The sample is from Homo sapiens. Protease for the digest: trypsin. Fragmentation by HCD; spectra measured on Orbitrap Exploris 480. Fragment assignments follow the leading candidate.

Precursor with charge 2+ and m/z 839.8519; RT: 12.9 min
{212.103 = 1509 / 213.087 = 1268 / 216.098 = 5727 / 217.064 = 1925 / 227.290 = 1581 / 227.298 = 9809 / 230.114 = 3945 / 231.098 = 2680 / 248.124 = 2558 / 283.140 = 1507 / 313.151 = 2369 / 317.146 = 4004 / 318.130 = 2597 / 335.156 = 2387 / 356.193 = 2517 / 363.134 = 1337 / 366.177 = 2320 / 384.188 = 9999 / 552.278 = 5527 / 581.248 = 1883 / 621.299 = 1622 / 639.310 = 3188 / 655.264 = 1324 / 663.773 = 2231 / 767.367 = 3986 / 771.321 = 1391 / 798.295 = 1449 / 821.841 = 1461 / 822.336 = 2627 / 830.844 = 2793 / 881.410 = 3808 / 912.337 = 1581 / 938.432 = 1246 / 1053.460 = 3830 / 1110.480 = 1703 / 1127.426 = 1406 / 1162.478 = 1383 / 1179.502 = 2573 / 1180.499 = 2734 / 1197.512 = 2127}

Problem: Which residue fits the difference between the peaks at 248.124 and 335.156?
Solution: Gap: 87.032 | Match: serine (S) | Residue mass: 87.032

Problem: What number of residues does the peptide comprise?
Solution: Residues: 18.

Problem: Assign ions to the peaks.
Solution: {"internal PN": 212.103, "internal NT": 216.098, "y2-H2O": 230.114, "y2-NH3": 231.098, "y2": 248.124, "b3": 283.140, "internal PNT": 313.151, "y3-H2O": 317.146, "y3-NH3": 318.130, "y3": 335.156, "a4": 356.193, "internal M[Oxidation]SQ": 363.134, "b4-H2O": 366.177, "b4": 384.188, "b6": 552.278, "b7-H2O": 621.299, "b7": 639.310, "b9": 767.367, "y8": 798.295, "prec-H2O²⁺": 830.844, "b10": 881.410, "y9": 912.337, "b11": 938.432, "b12": 1053.460, "b13": 1110.480, "y12": 1127.426, "b14-H2O": 1179.502, "b14-H2O isotope": 1180.499, "b14": 1197.512}

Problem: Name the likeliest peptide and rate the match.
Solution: APNTPASGANGDGSM[Oxidation]SQT, 99%